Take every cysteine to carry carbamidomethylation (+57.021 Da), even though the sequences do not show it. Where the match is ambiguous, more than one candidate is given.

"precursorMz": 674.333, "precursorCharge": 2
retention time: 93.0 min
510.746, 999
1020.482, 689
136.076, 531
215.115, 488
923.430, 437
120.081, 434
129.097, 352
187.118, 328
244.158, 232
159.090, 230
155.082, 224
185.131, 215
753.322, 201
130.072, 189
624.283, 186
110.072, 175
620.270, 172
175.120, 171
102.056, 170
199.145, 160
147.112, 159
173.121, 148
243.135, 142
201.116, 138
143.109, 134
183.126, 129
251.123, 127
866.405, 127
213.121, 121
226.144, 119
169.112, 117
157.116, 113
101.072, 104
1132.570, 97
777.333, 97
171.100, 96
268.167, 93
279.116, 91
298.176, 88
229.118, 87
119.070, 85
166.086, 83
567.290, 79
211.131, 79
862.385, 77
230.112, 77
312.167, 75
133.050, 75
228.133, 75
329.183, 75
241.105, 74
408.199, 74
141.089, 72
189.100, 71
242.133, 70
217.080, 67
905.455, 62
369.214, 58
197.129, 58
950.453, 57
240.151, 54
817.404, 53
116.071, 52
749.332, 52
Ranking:
#1 VDLPGLEGCYPK 99%
Molecular formula: C60H94N14O19S; Calculated mass: 1346.6540 Da; Cleavages seen: 7 of 11; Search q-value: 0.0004; Protein: Mucin-5B (MUC5B, Q9HC84); Protein positions: 1188-1199; Peptide ends: one end was not made by the enzyme; Order taken from the database: V1-D2, G8-P11
Peak identities: 102.056: immonium E, 136.076: immonium Y, 147.112: y1, 268.167: internal LPG, 510.746: y9++, 567.290: y10++, 624.283: y5, 753.322: y6, 866.405: y7, 923.430: y8, 1020.482: y9

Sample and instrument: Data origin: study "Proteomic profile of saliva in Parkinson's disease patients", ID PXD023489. The biological source of the sample is Homo sapiens. Sample conditions: material: saliva. Digestion was done with trypsin. Instrument = Q Exactive.